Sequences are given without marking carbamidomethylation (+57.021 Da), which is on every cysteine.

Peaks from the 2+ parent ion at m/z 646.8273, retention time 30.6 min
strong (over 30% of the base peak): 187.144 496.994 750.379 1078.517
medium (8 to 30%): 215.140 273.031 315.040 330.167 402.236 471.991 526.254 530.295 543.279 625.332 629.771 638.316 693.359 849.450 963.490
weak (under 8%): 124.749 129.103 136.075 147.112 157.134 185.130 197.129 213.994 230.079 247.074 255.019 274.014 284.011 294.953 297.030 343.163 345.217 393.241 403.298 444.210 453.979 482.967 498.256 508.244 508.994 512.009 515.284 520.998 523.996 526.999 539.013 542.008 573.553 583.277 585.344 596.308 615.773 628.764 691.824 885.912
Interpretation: TLN(deam)NVGYQGPTK (confidence 0.99)
Modified residues: deamidation on N3 | Theoretical neutral mass: 1291.6408 Da | Protein match: Leucine-rich repeat flightless-interacting protein 1 (LRRFIP1, Q32MZ4) | Location: 268-279 | Taxon: Homo sapiens | Precursor neutral mass: 1291.640 Da | Order taken from the database: P10-T11
Peak assignments: 129.103 (y1-H2O+), 136.075 (imm. Y), 147.112 (y1+), 187.144 (a2+), 197.129 (b2-H2O+), 215.140 (b2+), 230.079 (N(deam)N internal), 330.167 (b3+), 343.163 (LN(deam)N internal), 345.217 (y3+), 402.236 (y4+), 444.210 (b4+), 515.284 (a5+), 526.254 (b5-NH3+), 530.295 (y5+), 543.279 (b5+), 583.277 (b6-NH3+), 596.308 (y11++), 638.316 (parent-NH3++), 693.359 (y6+), 750.379 (y7+), 849.450 (y8+), 963.490 (y9+), 1078.517 (y10+)

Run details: Sample organism: Homo sapiens. These are HCD spectra.